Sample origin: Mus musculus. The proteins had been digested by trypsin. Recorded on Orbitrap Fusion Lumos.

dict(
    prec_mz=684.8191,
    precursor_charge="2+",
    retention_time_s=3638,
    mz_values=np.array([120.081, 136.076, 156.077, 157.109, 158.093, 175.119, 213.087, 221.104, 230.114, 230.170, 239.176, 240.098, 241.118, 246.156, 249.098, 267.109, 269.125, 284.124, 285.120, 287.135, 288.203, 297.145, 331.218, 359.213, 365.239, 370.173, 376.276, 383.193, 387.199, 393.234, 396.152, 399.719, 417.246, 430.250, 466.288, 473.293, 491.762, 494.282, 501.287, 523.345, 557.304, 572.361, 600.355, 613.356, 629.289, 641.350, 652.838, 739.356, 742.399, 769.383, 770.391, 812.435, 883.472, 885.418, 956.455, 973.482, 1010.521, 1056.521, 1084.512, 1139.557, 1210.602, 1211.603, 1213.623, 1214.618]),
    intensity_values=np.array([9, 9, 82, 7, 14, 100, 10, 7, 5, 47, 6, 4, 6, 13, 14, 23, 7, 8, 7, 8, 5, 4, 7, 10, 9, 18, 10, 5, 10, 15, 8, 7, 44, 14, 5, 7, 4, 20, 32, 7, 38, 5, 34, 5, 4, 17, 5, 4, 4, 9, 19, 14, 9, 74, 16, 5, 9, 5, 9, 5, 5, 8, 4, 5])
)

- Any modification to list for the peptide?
  Yes, the peptide has a TMT 6/10/11-plex tag on the N-terminus.

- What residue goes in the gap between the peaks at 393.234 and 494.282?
  Taking the difference yields 101.048, in agreement with threonine (T), residue mass 101.048.

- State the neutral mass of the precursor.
  (m/z − 1.00728) × 2 = 1367.624 Da.

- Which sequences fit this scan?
  (+229.16)-YTFEDAQEH
ID confidence: 99%

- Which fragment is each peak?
  156.077  y1 +H
285.120  y2 +E
393.234  b1 +(+229.16)-Y
494.282  b2 +T
641.350  b3 +F
770.391  b4 +E
885.418  b5 +D
956.455  b6 +A
1084.512  b7 +Q
267.109  y2-H2O
396.152  y3-NH3
365.239  a1
466.288  a2
613.356  a3
742.399  a4
1056.521  a7
120.081  F immonium
136.076  Y immonium
230.170  whole tag

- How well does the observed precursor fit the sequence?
  A theoretical m/z of 684.8171 puts the error at +2.9 ppm.

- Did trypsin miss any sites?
  None.

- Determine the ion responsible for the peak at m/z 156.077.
  Identity of m/z 156.077: y1 - the last residue (H), charge 1+.

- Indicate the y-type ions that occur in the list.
  y1 and y2.